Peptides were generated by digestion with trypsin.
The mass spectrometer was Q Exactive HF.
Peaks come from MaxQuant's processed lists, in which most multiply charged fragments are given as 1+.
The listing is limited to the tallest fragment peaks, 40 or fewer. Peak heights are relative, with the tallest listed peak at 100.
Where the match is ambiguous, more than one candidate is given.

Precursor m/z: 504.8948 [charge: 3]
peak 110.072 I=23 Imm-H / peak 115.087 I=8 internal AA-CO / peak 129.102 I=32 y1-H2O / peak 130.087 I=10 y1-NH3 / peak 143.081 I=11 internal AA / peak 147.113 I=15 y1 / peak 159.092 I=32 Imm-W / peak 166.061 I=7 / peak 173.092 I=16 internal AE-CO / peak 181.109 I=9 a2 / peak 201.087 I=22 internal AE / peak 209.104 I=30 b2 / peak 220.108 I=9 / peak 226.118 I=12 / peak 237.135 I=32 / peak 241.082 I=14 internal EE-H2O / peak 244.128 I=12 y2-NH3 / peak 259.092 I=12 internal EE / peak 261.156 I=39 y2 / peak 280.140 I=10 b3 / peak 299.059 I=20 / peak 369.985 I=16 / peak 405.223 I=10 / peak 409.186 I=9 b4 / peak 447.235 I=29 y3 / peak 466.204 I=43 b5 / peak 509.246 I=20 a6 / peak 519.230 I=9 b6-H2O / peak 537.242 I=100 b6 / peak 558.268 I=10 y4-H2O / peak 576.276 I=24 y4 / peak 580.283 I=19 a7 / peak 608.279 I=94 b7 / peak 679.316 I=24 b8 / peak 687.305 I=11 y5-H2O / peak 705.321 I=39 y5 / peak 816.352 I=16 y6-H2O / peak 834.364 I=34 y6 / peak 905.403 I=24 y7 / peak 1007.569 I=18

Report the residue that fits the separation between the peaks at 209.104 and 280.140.
Subtraction gives 71.036, which matches the residue mass of alanine (A) (71.037).

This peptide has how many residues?
Length: 14 residues.

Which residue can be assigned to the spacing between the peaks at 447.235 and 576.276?
Gap of 129.041 observed, consistent with residue mass 129.043 for glutamate (E).

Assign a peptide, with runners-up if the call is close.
{"HAAEGAAAEEEWNK": 0.99}

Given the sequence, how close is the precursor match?
From the calculated m/z, 504.8953, an error of -1.0 ppm follows.

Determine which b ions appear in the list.
b2, b3, b4, b5, b6, b7 and b8.

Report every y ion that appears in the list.
y1, y2, y3, y4, y5, y6 and y7.

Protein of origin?
Transketolase (BJF96_g2608, A0A2J8FS45), residues 301 to 314.